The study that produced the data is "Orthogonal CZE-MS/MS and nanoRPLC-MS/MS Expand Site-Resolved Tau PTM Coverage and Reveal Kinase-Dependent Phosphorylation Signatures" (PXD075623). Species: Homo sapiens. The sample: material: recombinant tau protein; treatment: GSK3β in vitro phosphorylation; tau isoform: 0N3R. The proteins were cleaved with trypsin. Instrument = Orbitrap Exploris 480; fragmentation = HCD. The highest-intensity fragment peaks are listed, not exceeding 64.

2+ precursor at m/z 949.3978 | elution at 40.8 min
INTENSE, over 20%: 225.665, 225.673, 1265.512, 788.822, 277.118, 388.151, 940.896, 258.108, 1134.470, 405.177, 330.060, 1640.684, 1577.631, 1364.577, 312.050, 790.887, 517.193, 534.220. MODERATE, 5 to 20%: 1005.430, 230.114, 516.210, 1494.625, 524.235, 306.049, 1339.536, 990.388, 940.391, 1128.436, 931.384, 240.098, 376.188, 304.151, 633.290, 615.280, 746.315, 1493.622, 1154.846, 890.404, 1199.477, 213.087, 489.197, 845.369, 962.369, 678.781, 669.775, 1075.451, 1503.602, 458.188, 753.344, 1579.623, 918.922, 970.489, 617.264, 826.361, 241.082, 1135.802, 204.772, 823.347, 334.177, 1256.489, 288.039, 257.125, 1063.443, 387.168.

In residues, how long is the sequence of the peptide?
The peptide is 17 residues long.

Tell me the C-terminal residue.
It is aspartate (D).

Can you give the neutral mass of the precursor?
In daltons, 1896.781, from (m/z − 1.00728) × 2.

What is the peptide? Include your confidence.
QEFEVMEDHAGTYGLGD [99%]

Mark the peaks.
| m/z | ion |
|---|---|
| 1265.512 | y_12 |
| 788.822 | b_14-H2O(2+) |
| 277.118 | int EF |
| 388.151 | b_3-NH3 |
| 940.896 | parent-H2O(2+) M+1 |
| 258.108 | b_2 |
| 1134.470 | y_11 |
| 405.177 | b_3 |
| 1640.684 | y_15 |
| 1577.631 | b_14-NH3 |
| 1364.577 | y_13 |
| 517.193 | b_4-NH3 |
| 534.220 | b_4 |
| 1005.430 | y_10 |
| 230.114 | a_2 |
| 516.210 | b_4-H2O |
| 1494.625 | y_14 M+1 |
| 524.235 | y_5 |
| 990.388 | b_8-H2O |
| 940.391 | parent-H2O(2+) |
| 1128.436 | b_9-NH3 |
| 240.098 | b_2-H2O |
| 376.188 | int FEV |
| 304.151 | y_3 |
| 633.290 | b_5 |
| 615.280 | b_5-H2O |
| 746.315 | b_6-H2O |
| 1493.622 | y_14 |
| 890.404 | y_9 |
| 1199.477 | b_10-NH3 |
| 845.369 | b_15-H2O(2+) |
| 678.781 | b_12-H2O(2+) |
| 753.344 | y_8 |
| 241.082 | b_2-NH3 |
| 334.177 | int YGL |
| 1256.489 | b_11-NH3 |
| 387.168 | b_3-H2O |

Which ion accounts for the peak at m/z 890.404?
m/z 890.404 is y_9: the last 9 residues (HAGTYGLGD), charge 1+.

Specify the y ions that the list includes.
y3, y5, y8, y9, y10, y11, y12, y13, y14 and y15.

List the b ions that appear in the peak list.
b2, b3, b4 and b5.

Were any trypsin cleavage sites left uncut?
It has none.